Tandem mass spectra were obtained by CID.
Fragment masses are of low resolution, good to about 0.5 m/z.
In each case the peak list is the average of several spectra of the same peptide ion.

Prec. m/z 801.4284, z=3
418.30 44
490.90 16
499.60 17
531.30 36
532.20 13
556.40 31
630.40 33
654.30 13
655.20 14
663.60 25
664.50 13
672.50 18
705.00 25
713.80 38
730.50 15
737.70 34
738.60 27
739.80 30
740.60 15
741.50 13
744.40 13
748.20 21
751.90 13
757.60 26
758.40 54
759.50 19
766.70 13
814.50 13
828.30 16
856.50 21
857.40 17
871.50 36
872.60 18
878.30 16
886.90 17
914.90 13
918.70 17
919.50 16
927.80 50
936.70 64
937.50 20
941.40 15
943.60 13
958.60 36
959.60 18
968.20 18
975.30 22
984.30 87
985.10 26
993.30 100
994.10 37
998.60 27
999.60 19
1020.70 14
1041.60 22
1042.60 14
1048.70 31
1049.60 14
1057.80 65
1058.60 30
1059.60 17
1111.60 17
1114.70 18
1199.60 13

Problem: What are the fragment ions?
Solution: b19++ at 993.30, b20++ at 1057.80, b18++ at 936.70, y6 at 758.40, y3 at 418.30, y7 at 871.50, y8 at 958.60, y4 at 531.30, y5 at 630.40, b20-H2O++ at 1048.70, b11++ at 556.40, b10 at 998.60, b15-H2O++ at 757.60, y9-H2O at 1041.60, y6 isotope at 759.50, b10 isotope at 999.60, b13++ at 672.50, y7 isotope at 872.60, b21++ or y21-H2O++ at 1114.70, y8 isotope at 959.60, y9 at 1059.60, b11 at 1111.60, b15++ at 766.70, y4 isotope at 532.20

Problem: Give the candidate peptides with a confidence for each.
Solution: RAVTAPTATEIMTTSIQVLENR [very high]

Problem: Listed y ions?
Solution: y3, y4, y5, y6, y7, y8 and y9.